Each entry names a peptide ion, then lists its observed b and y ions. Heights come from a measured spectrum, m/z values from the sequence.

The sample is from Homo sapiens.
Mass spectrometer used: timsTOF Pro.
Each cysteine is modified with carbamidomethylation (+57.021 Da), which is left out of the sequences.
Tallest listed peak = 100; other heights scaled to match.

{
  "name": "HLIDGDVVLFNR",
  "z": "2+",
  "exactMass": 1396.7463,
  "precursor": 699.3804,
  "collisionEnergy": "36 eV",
  "mz": [251.150,289.162,364.234,436.230,479.261,536.283,549.314,648.383,651.310,747.451,750.378,849.446,862.478,919.500,962.531,1034.526,1147.611,1260.695],
  "intensity": [100.0,30.6,54.1,6.0,41.5,6.0,33.9,21.9,35.5,15.3,33.3,31.7,41.5,21.9,5.5,45.4,35.0,13.1],
  "ann": ["b2","y2","b3","y3","b4","b5","y4","y5","b6","y6","b7","b8","y7","y8","b9","y9","y10","y11"]
}

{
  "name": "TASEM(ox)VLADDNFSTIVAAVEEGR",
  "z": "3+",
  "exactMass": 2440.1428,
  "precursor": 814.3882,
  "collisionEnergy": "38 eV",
  "mz": [260.124,361.183,389.167,415.722,490.226,536.202,589.294,635.271,660.331,731.368,748.355,754.373,819.392,830.437,934.419,943.521,1044.568,1049.446,1131.600,1163.489,1170.555,1278.669,1310.557,1693.803],
  "intensity": [9.9,26.2,16.8,14.9,68.3,13.2,56.5,40.7,93.8,98.3,42.6,2.4,18.0,100.0,14.4,29.8,20.1,11.3,12.1,12.8,7.3,16.6,7.8,2.6],
  "ann": ["b3","y3","b4","y8++","y4","b5","y5","b6","y6","y7","b7","y14++","b8","y8","b9","y9","y10","b10","y11","b11","y22++","y12","b12","y16"]
}

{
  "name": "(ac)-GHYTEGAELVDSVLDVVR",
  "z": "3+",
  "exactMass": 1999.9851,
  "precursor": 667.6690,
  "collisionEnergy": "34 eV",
  "mz": [237.098,274.187,301.187,344.140,350.721,373.256,400.162,444.180,488.283,500.722,501.209,550.256,601.367,607.770,630.252,651.286,686.378,687.273,700.435,757.362,758.310,787.467,887.353,902.494,1000.437,1001.563,1099.505,1214.532,1314.726],
  "intensity": [21.5,22.2,10.4,30.6,32.7,40.7,21.5,20.5,59.3,3.7,22.6,31.3,84.9,19.9,30.6,13.5,3.4,62.0,29.3,7.7,64.3,51.5,76.4,100.0,79.4,47.5,14.5,19.5,9.4],
  "ann": ["b2","y2","y5++","b6++","y6++","y3","b3","b8++","y4","b9++","b4","b10++","y5","b11++","b5","b12++","y13++","b6","y6","b14++","b7","y7","b8","y8","b9","y9","b10","b11","y12"]
}

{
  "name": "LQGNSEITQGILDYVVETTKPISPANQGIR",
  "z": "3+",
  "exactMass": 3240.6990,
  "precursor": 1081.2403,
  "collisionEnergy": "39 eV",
  "mz": [299.171,413.214,500.246,526.796,587.326,629.289,641.367,742.373,756.412,843.421,937.013,971.479,1028.501,1051.068,1052.585,1095.568,1136.121,1141.585,1180.680,1200.150,1200.636,1250.674,1254.669,1307.216,1415.253,1472.275,1500.786,1511.818],
  "intensity": [58.7,100.0,50.0,37.5,97.5,77.5,68.8,40.0,53.8,60.0,78.8,13.7,62.5,67.5,15.0,47.5,35.0,12.5,40.0,46.2,81.2,93.8,60.0,90.0,68.8,13.7,47.5,50.0],
  "ann": ["b3","b4","b5","y10++","y5","b6","y12++","b7","y14++","b8","y17++","b9","b10","y19++","y10","b20++","y21++","b11","y11","y22++","b22++","y23++","b12","y24++","y26++","y27++","y28++","y14"]
}

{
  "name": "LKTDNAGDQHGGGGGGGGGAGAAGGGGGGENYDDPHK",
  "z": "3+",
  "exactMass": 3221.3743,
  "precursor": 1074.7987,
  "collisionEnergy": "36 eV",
  "mz": [381.224,458.261,496.251,643.341,815.389,896.901,1046.463,1071.945,1074.449,1140.474,1306.559,1359.556,1364.072,1421.586,1491.105],
  "intensity": [100.0,42.2,44.9,62.4,41.3,66.1,22.9,71.6,57.8,52.3,20.2,58.7,48.6,21.1,61.5],
  "ann": ["y3","b4","y4","b6","b8","b22++","b27++","y27++","y9","y28++","b32++","y14","b33++","b34++","y35++"]
}

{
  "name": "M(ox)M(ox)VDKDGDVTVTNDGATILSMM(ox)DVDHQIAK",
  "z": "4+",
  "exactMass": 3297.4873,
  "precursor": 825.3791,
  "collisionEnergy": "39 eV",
  "mz": [295.078,331.234,394.146,459.293,462.676,509.173,512.210,536.758,562.734,596.352,612.268,637.268,645.794,662.792,702.336,711.378,758.879,777.327,810.447,873.432,924.344,925.474,930.945,987.967,1023.412,1038.490,1048.480,1072.509,1088.025,1124.460,1138.548,1203.550,1223.528,1290.582,1403.666,1553.646],
  "intensity": [7.5,50.0,6.8,58.2,39.0,35.6,30.1,30.1,52.7,38.4,100.0,15.1,26.0,15.8,63.7,64.4,45.2,31.5,55.5,82.2,35.6,36.3,27.4,41.1,17.8,43.8,28.8,26.7,45.2,29.4,39.0,9.6,50.0,19.2,17.8,6.8],
  "ann": ["b2","y3","b3","y4","b8++","b4","b9++","y9++","b10++","y5","b11++","b5","y11++","b12++","y12++","y6","y13++","b14++","y7","y16++","b8","y8","y17++","y18++","b9","y19++","b20++","y9","y20++","b10","y21++","y10","b11","y11","y12","b14"]
}